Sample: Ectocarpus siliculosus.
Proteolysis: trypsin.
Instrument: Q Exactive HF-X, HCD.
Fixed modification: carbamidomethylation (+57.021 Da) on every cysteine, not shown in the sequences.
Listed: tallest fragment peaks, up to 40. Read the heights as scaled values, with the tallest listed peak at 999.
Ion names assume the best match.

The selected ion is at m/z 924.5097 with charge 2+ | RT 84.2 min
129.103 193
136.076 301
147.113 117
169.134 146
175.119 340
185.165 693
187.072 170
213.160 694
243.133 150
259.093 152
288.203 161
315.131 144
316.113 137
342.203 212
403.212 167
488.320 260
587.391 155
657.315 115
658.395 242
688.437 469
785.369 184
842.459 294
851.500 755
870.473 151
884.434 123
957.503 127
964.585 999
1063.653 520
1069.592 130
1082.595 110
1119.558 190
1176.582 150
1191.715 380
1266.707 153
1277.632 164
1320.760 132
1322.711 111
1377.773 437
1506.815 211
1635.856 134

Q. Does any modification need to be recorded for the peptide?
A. Modifications to report: none.

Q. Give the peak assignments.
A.
175.119 → y1 +R
288.203 → y2 +L
488.320 → y4 +TV
587.391 → y5 +V
688.437 → y6 +T
851.500 → y7 +Y
964.585 → y8 +L
1063.653 → y9 +V
1191.715 → y10 +Q
1320.760 → y11 +E
1377.773 → y12 +G
1506.815 → y13 +E
1635.856 → y14 +E
213.160 → b2 +VL
342.203 → b3 +E
657.315 → b6 +EGE
785.369 → b7 +Q
884.434 → b8 +V
185.165 → a2
187.072 → internal EG
243.133 → internal LE
259.093 → internal EE
315.131 → internal GEQ
316.113 → internal EEG
136.076 → Y immonium

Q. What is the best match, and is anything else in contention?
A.
#1 VLEEGEQVLYTVTVLR, probability 99%

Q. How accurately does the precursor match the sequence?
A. +0.4 ppm, based on a calculated m/z of 924.5093.

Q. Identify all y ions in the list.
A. y1, y2, y4, y5, y6, y7, y8, y9, y10, y11, y12, y13 and y14.